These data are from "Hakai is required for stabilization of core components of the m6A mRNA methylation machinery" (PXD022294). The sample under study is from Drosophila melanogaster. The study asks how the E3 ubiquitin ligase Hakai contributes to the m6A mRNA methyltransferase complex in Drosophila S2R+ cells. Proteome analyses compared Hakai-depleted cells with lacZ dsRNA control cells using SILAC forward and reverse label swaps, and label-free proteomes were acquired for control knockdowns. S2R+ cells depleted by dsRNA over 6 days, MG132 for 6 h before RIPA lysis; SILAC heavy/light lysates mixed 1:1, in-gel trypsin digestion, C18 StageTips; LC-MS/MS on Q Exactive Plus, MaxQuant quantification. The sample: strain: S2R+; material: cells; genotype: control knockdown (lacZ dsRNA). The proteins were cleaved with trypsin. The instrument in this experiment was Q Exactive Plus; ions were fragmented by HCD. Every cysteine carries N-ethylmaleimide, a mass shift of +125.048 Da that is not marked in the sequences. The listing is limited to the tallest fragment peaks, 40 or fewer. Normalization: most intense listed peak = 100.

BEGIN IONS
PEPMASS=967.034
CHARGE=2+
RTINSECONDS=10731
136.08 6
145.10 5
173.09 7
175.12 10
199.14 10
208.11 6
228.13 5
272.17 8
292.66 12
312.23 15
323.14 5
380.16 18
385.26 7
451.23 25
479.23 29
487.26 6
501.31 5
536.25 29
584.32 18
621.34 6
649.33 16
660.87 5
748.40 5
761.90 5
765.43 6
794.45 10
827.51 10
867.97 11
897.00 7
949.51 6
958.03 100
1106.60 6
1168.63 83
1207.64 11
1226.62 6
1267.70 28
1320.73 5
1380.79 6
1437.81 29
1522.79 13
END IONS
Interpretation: VVLVSDLTNHELEVLPR - highly likely, 90%
Modified residues: none
Molecular formula: C86H145N23O27
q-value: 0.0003
Source protein: Transcription elongation factor SPT5 (Spt5, Q9V460)
Organism: Drosophila melanogaster
Ions assigned: 175.12 y1 | 199.14 b2 | 272.17 y2 | 312.23 b3 | 385.26 y3 | 660.87 b12^2 | 761.90 y13^2 | 867.97 y15^2 | 1106.60 y9 | 1207.64 b11 | 1320.73 b12 | 1522.79 y13
Looks chimeric with: QPNGVGIVPEDVNIIVNR (2+), giving 501.31 y4 | 765.43 b8 | 827.51 y7 | 1168.63 y10 | 1267.70 y11 | 1380.79 y12 | 1437.81 y13